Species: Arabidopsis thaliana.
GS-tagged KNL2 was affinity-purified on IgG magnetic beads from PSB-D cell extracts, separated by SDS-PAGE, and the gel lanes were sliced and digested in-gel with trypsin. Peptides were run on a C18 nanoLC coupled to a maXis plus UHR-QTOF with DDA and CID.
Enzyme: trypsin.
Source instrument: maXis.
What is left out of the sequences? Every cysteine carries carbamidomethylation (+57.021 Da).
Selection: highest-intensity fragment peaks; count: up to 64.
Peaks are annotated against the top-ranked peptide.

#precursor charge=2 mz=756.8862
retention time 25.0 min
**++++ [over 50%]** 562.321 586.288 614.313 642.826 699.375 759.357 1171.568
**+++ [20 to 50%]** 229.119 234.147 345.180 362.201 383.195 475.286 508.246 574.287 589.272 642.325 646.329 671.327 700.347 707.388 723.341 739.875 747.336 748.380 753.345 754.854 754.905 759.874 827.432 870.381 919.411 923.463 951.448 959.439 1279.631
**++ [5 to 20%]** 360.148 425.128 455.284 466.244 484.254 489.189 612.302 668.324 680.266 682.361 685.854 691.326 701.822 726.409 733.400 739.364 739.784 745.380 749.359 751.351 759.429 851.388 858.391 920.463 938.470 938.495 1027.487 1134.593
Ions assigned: 229.119 [b2], 234.147 [y2], 345.180 [y3-NH3], 362.201 [y3], 466.244 [QHSI internal], 475.286 [y4], 562.321 [y5], 586.288 [y10 2+], 642.826 [y11 2+], 668.324 [b6-H2O], 682.361 [y6-NH3], 691.326 [y12-H2O 2+], 699.375 [y6], 700.347 [y12 2+], 748.380 [p-NH3 2+], 827.432 [y7], 938.470 [y8-NH3], 951.448 [b8], 1171.568 [y10], 1279.631 [b11]
Putative peptide: LDISEQQHSIQSK - confident, 99%
Modifications: none | Elemental formula: C63H105N19O24 | Bond coverage: 9 of 12 | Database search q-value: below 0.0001 | Residues the ladder does not order: S4-Q6, S12-K13